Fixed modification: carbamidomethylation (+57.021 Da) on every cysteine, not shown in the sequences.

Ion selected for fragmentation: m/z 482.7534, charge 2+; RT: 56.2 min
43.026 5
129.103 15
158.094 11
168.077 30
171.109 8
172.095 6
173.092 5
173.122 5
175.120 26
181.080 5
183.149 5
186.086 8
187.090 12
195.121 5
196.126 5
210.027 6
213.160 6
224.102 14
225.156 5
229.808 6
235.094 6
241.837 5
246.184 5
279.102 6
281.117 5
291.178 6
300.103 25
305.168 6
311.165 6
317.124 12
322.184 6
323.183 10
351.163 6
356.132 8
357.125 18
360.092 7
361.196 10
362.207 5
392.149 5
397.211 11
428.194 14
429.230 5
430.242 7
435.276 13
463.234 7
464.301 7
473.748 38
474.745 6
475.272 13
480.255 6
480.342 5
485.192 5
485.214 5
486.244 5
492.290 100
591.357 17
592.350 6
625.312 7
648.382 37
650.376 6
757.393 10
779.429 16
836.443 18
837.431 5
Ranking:
1. QGMGVGLFR - 0.99
Modifications: none; Monoisotopic mass: 963.4960 Da; Error: -3.9 ppm; Cleavages seen: 8 of 8; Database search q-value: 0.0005; Taxon: Chlamydomonas reinhardtii; Precursor neutral mass: 963.492 Da; Residues the ladder does not order: none
Marked peaks:
43.026 5 ?
129.103 15 ?
158.094 11 a2+
168.077 30 b2-H2O+
171.109 8 ?
172.095 6 ?
173.092 5 ?
173.122 5 ?
175.120 26 y1+
181.080 5 ?
183.149 5 ?
186.086 8 b2+
187.090 12 ?
195.121 5 ?
196.126 5 ?
210.027 6 ?
213.160 6 ?
224.102 14 ?
225.156 5 ?
229.808 6 ?
235.094 6 ?
241.837 5 ?
246.184 5 ?
279.102 6 ?
281.117 5 ?
291.178 6 ?
300.103 25 b3-NH3+
305.168 6 ?
311.165 6 ?
317.124 12 b3+
322.184 6 y2+
323.183 10 ?
351.163 6 ?
356.132 8 b4-H2O+
357.125 18 b4-NH3+
360.092 7 ?
361.196 10 ?
362.207 5 ?
392.149 5 ?
397.211 11 ?
428.194 14 ?
429.230 5 ?
430.242 7 ?
435.276 13 y3+
463.234 7 ?
464.301 7 ?
473.748 38 p-H2O++
474.745 6 ?
475.272 13 y4-NH3+
480.255 6 ?
480.342 5 ?
485.192 5 ?
485.214 5 ?
486.244 5 ?
492.290 100 y4+
591.357 17 y5+
592.350 6 ?
625.312 7 b7-H2O+
648.382 37 y6+
650.376 6 ?
757.393 10 ?
779.429 16 y7+
836.443 18 y8+
837.431 5 ?

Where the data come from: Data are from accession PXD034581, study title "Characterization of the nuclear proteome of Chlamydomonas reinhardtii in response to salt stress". The sample was prepared from Chlamydomonas reinhardtii. The study examines how the green alga Chlamydomonas reinhardtii adapts to moderate salt stress, which raises neutral lipid content without slowing growth. Exponential-phase cultures were given 0.1 M NaCl or plain TAP medium for 24 hours, and the nuclear proteome was compared in three biological replicates per condition. Conditions of this sample: strain: CC-503 cw92 mt+; material: cells; extract: nuclear proteins; medium: TAP medium; time: 24 h. The peptides come from proteins digested with trypsin. Run on maXis.